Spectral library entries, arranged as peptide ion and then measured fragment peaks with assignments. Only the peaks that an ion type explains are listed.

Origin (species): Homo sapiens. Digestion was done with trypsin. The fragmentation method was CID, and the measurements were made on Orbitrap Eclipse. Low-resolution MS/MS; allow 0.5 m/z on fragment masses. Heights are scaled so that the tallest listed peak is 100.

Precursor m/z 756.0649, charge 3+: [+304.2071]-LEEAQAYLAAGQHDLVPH
235.06|5 <y2-H2O>
253.07|8 <y2>
473.62|11 <b6(2+)>
555.26|9 <b7(2+)>
647.25|5 <b9(2+)>
676.43|4 <b3>
711.45|18 <b11(2+)>
844.08|4 <b13(2+)>
901.62|14 <b14(2+)>
946.46|9 <b6>
958.15|34 <b15(2+)>
973.42|5 <y9>
974.45|3 <y9 M+1>
1007.50|100 <b16(2+)>
1044.51|5 <y10>
1056.00|4 <b17(2+)>
1109.61|3 <b7>
Match probability: 99%